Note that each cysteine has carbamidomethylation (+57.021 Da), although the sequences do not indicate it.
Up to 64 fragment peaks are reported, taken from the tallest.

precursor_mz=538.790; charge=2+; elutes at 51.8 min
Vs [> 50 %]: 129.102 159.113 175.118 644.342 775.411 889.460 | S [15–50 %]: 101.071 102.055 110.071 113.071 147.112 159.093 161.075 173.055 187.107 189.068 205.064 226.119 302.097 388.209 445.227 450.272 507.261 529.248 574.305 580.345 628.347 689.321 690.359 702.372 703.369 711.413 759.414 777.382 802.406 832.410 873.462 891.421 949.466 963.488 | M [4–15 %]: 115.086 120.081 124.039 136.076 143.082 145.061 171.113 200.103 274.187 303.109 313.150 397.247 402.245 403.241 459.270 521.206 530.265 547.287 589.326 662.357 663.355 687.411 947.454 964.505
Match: IGSGVM(ox)IGAGAK
Confidence: 90%
Theoretical neutral mass: 1075.5696 Da; Cleavages seen: 5 of 11; Observed mass: 1075.565 Da
Peak assignments: 129.10 y(1)-H2O, 147.11 y(1), 171.11 b(2), 445.23 y(10)-NH3²⁺, 663.36 y(7), 802.41 b(9), 889.46 y(10)-NH3, 963.49 y(11)

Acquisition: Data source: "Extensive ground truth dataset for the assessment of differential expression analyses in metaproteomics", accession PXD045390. Enzyme: trypsin. The mass spectrometer used was Orbitrap Exploris 480, with HCD as the fragmentation method.